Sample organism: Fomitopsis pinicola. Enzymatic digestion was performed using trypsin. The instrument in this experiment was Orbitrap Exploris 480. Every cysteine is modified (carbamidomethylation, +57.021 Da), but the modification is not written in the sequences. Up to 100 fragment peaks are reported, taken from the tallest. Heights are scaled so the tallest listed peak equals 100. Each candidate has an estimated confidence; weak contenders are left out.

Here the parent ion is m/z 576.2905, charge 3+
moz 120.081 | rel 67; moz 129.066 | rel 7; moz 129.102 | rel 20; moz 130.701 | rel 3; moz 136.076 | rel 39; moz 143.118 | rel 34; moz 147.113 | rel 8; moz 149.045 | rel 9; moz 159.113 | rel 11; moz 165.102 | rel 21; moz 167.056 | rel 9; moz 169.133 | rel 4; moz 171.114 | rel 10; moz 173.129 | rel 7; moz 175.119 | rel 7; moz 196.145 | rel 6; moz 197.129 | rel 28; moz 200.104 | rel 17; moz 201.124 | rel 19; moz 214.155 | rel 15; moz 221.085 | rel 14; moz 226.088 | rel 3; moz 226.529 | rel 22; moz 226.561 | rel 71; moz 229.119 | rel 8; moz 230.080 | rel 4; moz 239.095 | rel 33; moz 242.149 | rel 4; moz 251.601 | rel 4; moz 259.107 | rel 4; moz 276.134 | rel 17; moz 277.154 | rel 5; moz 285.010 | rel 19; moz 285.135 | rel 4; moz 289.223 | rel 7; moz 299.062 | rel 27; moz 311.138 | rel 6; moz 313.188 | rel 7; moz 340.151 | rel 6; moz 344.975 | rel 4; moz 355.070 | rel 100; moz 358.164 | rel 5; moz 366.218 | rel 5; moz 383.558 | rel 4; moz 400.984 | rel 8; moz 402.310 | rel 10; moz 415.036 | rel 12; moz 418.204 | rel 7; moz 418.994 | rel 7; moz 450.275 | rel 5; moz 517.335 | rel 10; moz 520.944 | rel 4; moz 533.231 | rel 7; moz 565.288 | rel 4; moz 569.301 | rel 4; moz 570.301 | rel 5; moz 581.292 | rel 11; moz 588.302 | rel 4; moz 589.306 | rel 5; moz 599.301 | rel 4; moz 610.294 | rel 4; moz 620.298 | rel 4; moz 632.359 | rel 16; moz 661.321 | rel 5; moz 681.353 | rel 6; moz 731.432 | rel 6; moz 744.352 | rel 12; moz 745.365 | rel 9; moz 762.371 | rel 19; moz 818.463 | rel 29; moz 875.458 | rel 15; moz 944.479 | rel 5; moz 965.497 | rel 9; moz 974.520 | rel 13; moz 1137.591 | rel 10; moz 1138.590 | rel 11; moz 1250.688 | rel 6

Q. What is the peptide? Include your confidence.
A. QIDLEYM(+15.99)SVDDLK(+14.02)K (90%)

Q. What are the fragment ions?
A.
129.10: y1-H2O
136.08: imm(Y)
147.11: y1
214.16: a2
242.15: b2
289.22: y2
340.15: b3-NH3
366.22: y6^2+
402.31: y3
517.34: y4
581.29: b5-H2O
599.30: b5
620.30: y10-H2O^2+
632.36: y5
731.43: y6
744.35: b6-H2O
762.37: b6
818.46: y7
965.50: y8

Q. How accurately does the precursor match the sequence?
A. Against the calculated m/z of 576.2904, the error is +0.1 ppm.